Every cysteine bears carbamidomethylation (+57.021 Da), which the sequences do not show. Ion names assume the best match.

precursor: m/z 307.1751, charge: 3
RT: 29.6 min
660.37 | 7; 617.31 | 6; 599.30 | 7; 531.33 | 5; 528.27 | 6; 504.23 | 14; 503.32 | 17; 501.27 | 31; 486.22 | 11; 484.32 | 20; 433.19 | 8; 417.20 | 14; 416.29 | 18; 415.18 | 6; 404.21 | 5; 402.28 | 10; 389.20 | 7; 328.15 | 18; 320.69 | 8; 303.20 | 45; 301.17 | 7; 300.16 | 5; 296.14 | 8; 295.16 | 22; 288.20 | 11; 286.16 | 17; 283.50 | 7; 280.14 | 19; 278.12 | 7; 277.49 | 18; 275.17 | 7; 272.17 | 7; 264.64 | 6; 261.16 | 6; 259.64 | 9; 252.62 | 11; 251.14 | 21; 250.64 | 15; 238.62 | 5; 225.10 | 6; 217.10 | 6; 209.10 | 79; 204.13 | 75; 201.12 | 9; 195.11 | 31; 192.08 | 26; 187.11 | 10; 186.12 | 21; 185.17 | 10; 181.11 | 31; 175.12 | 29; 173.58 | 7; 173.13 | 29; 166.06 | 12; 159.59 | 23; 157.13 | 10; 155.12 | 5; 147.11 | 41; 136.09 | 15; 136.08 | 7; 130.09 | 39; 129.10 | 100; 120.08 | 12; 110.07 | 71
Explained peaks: y(1)+ +K = 147.11, y(2)+ +G = 204.13, y(3)+ +V = 303.20, y(5)+ +SL = 503.32, y(6)++ +H = 320.69, y(8)+++ +HA = 283.50, b(2)+ +AH = 209.10, b(3)+ +A = 280.14, b(4)+ +H = 417.20, b(5)+ +S = 504.23, b(5)++ = 252.62, b(6)+ +L = 617.31, y(1)-H2O+ = 129.10, y(1)-NH3+ = 130.09, y(2)-H2O+ = 186.12, y(2)-NH3+ = 187.11, b(5)-H2O+ = 486.22, b(6)-H2O+ = 599.30, b(6)-H2O++ = 300.16, a(2)+ = 181.11, a(4)+ = 389.20, precursor-H2O+++ = 301.17, int SL-CO = 173.13, int SL = 201.12, int HS = 225.10, int AHS-H2O = 278.12, int AHS = 296.14, int HAHS = 433.19, immonium H = 110.07
Putative peptide: AHAHSLVGK
Confidence: 99%
Other candidates: -
Calculated mass: 918.5035 Da
Matched intensity: 61%
Protein: Nuclear factor NF-kappa-B p100 subunit (NFKB2, Q00653)
Position in protein: 104-112
Protein's organism: Homo sapiens
Order not fixed by the main ion series: none

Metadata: The analysed material came from Homo sapiens. Proteins were cut into peptides with trypsin. For these spectra the fragmentation method was HCD.